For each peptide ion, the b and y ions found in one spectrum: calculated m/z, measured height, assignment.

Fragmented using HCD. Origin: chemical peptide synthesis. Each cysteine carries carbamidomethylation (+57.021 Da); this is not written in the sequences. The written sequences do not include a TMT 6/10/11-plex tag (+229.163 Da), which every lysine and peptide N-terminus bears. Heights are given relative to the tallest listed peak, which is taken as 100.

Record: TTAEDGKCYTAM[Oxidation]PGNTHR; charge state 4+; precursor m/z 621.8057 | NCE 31
175.119 6 y1
341.175 25 y6++
414.693 6 y7++
503.303 6 b3
581.329 38 b7++
584.290 6 y5
632.345 6 b4
661.345 31 b8++
681.343 100 y6
742.876 19 b9++
793.400 19 b10++
828.378 12 y7
828.919 44 b11++
869.422 6 y13++
899.415 12 y8
902.437 19 b12++

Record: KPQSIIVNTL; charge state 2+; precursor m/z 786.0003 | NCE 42
132.102 2 y1
233.150 8 y2
506.831 100 b5++
563.373 51 b6++
587.428 45 b1
612.908 9 b7++
669.929 6 b8++
812.539 6 b3
899.571 14 b4
1012.656 11 b5
1125.740 6 b6

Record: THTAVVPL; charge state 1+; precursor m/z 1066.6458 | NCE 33
331.218 9 b1
468.277 18 b2
569.324 21 b3
640.362 56 b4
739.430 100 b5
838.498 80 b6

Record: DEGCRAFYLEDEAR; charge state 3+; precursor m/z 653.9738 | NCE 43
175.119 77 y1
246.156 100 y2
345.197 34 b1
375.199 66 y3
424.200 18 b5++
459.719 7 b6++
474.240 27 b2
490.226 23 y4
531.261 22 b3
533.253 17 b7++
614.785 25 b8++
619.268 18 y5
635.315 2 y10++
671.327 10 b9++
691.292 12 b4
732.352 24 y6
735.848 11 b10++
743.841 6 y12++
793.361 31 b11++
808.362 10 y13++
857.883 4 b12++
893.401 2 b13++
895.416 20 y7
1042.484 9 y8
1113.521 12 y9

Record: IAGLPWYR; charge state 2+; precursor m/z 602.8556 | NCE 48
175.119 52 y1
338.182 9 y2
343.254 28 b1
414.291 25 b2
471.313 100 b3
524.262 3 y3
584.397 66 b4
621.314 16 y4
681.450 2 b5
734.398 1 y5
791.420 4 y6
862.457 8 y7